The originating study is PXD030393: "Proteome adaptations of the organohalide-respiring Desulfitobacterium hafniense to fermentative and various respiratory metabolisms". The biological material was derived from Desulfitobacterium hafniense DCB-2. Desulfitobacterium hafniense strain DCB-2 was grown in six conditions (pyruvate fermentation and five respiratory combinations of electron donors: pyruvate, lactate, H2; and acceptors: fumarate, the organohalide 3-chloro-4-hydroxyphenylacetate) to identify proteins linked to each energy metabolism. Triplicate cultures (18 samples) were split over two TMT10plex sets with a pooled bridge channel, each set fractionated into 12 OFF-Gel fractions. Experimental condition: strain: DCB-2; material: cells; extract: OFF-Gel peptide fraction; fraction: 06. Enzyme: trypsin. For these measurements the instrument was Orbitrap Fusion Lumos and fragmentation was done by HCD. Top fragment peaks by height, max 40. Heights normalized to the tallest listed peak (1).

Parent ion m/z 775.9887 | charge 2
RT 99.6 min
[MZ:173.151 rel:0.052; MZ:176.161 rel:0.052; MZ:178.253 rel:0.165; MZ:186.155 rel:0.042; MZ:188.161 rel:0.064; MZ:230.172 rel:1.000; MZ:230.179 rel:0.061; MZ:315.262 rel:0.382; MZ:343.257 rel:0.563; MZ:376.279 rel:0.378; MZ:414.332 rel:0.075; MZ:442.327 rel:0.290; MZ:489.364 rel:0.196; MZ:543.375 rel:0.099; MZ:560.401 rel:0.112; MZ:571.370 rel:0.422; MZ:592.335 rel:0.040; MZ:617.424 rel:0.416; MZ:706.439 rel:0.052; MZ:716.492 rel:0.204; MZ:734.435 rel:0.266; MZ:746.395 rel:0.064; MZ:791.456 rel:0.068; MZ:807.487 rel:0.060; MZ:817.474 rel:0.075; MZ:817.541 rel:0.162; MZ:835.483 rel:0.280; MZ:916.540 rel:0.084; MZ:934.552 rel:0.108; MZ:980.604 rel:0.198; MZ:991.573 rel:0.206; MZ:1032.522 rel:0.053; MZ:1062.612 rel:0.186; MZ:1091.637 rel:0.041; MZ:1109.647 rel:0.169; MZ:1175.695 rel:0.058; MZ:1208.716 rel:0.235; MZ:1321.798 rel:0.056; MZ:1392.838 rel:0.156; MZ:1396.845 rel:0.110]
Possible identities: {"(+229.16)-IVEYTVGALK(+229.16)": "99%"}
Modified residues: a TMT 6/10/11-plex tag on the N-terminus and a TMT 6/10/11-plex tag on K10
Molecular formula: C67[13C]8H125N13[15N]2O19
Calculated monoisotopic mass: 1549.9485 Da
Precursor mass error: +9.2 ppm
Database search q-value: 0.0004
Organism: Desulfitobacterium hafniense
What each peak is: 230.172 = whole tag, 315.262 = a1, 343.257 = b1, 376.279 = y1, 414.332 = a2, 442.327 = b2, 489.364 = y2, 543.375 = a3, 560.401 = y3, 571.370 = b3, 617.424 = y4, 706.439 = a4, 716.492 = y5, 734.435 = b4, 807.487 = a5, 817.474 = b5-H2O, 817.541 = y6, 835.483 = b5, 916.540 = b6-H2O, 934.552 = b6, 980.604 = y7, 991.573 = b7, 1062.612 = b8, 1091.637 = y8-H2O, 1109.647 = y8, 1175.695 = b9, 1208.716 = y9